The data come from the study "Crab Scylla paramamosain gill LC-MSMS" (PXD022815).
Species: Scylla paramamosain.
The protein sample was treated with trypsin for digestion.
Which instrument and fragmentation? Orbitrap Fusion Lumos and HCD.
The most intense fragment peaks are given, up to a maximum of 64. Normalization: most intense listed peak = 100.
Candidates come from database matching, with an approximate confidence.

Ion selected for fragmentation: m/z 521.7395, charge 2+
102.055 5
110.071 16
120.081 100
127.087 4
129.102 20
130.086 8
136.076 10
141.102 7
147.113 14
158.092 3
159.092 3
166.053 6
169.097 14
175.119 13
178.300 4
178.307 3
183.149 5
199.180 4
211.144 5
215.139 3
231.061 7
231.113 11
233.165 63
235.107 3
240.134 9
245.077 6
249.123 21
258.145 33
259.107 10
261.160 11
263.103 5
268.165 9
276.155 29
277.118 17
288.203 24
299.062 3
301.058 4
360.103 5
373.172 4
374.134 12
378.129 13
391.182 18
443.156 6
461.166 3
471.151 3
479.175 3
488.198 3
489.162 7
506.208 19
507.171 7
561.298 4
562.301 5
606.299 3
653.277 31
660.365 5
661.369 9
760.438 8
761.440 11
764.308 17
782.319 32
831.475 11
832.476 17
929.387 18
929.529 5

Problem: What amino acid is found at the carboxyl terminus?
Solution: K (lysine).

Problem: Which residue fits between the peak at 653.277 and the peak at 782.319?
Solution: The gap comes to 129.042. The residue that fits is glutamate (E), residue mass 129.043.

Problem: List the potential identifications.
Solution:
1. LFEFDDEK (confidence 99%)

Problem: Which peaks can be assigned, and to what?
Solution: [(102.06, "imm. E"), (120.08, "imm. F"), (129.10, "y(1)-18"), (130.09, "y(1)-17"), (147.11, "y(1)"), (231.06, "int. DD"), (233.17, "a(2)"), (235.11, "int. FD-28"), (245.08, "int. DE"), (249.12, "int. FE-28"), (258.15, "y(2)-18"), (259.11, "int. FE-18"), (261.16, "b(2)"), (263.10, "int. FD"), (276.16, "y(2)"), (277.12, "int. FE"), (360.10, "int. DDE"), (373.17, "y(3)-18"), (378.13, "int. FDD"), (391.18, "y(3)"), (488.20, "y(4)-18"), (506.21, "y(4)"), (507.17, "int. EFDD"), (653.28, "y(5)"), (764.31, "y(6)-18"), (782.32, "y(6)"), (929.39, "y(7)")]

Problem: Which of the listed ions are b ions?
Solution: b2.